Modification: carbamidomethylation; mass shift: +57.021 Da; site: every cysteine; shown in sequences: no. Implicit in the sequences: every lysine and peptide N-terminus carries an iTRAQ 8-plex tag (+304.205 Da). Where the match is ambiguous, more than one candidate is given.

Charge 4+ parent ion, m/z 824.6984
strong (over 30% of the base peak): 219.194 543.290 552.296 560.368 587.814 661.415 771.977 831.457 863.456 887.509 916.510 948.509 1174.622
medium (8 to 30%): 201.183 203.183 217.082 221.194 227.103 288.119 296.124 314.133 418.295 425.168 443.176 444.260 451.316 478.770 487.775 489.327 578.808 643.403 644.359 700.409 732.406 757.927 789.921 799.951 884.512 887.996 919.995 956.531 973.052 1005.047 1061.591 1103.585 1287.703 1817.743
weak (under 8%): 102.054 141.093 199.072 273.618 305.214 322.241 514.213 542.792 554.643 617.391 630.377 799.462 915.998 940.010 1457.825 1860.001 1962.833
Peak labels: 102.054 [imm E], 199.072 [internal ES-H2O], 217.082 [internal ES], 227.103 [internal PE], 288.119 [internal SEA], 296.124 [internal PES-H2O], 305.214 [tag ion], 314.133 [internal PES], 418.295 [b1], 443.176 [internal PESE], 451.316 [y1], 489.327 [b2], 514.213 [internal PESEA], 560.368 [b3], 630.377 [y5++], 643.403 [b4-H2O], 661.415 [b4], 700.409 [y7-CH4SO++], 732.406 [y7++], 757.927 [y8-CH4SO++], 789.921 [y8++], 831.457 [y9-CH4SO++], 863.456 [y9++], 887.509 [b6], 887.996 [y10-CH4SO++], 916.510 [y11-CH4SO++], 919.995 [y10++], 948.509 [y11++], 956.531 [b7-H2O], 973.052 [y12-CH4SO++], 1005.047 [y12++], 1061.591 [y13++], 1103.585 [b8], 1174.622 [b9], 1287.703 [b10]
Best candidate: LAATPESEALIGIFDGM[Oxidation]TQM[Oxidation]KK - almost certain
Molecular formula: C124[13C]21H243N34[15N]3O44S2
Calculated mass: 3294.7972 Da
Error: -9.9 ppm
Matched intensity: 65%
Backbone bonds with an ion: 15 of 21
Order not shown by the fragments: P5-E6, S7-E8, G16-M17, T18-K21

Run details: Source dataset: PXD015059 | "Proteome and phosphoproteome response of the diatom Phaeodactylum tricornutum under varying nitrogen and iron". Derived from Phaeodactylum tricornutum. Sample conditions: material: cells; fraction: fraction 4. What were the spectra measured on? LTQ Orbitrap Velos.